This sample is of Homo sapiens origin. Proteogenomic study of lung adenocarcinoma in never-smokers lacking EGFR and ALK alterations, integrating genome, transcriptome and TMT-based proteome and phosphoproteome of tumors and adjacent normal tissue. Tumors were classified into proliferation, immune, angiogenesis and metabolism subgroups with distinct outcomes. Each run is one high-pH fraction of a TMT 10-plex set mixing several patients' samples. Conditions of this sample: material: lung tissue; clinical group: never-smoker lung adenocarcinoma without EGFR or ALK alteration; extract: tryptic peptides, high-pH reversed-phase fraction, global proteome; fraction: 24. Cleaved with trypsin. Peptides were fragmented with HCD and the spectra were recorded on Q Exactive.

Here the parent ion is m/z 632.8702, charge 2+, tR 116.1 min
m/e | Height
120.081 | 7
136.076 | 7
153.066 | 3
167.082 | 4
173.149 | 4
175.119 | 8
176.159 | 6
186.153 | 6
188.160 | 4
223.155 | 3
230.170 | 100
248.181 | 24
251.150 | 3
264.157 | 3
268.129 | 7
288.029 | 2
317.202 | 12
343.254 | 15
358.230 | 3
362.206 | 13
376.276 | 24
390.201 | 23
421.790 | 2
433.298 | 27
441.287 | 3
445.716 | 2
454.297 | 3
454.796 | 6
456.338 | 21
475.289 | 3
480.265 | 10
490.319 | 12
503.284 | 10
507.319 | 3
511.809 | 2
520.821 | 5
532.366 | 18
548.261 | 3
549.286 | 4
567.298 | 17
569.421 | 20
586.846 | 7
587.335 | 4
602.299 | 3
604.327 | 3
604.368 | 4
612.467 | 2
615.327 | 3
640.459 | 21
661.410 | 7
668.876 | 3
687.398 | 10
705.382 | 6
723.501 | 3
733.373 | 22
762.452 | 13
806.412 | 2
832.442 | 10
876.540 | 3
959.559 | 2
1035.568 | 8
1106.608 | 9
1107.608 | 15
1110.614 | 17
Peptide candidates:
1) [TMT6plex]-C[Carbamidomethyl]LTEVGK[TMT6plex] (prob. 99%)
Molecular formula: C49[13C]8H99N11[15N]2O16S | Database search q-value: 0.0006 | Protein match: U3 small nucleolar ribonucleoprotein protein MPP10 (MPHOSPH10, O00566) | Organism: Homo sapiens | Measured neutral mass: 1263.726 Da | Residues whose order the peaks leave open: none
Explained peaks:
230.170  cleaved tag
433.298  y2
376.276  y1
390.201  b1
733.373  b4
532.366  y3
762.452  y5
362.206  a1
832.442  b5
503.284  b2
661.410  y4
705.382  a4
604.327  b3
475.289  a2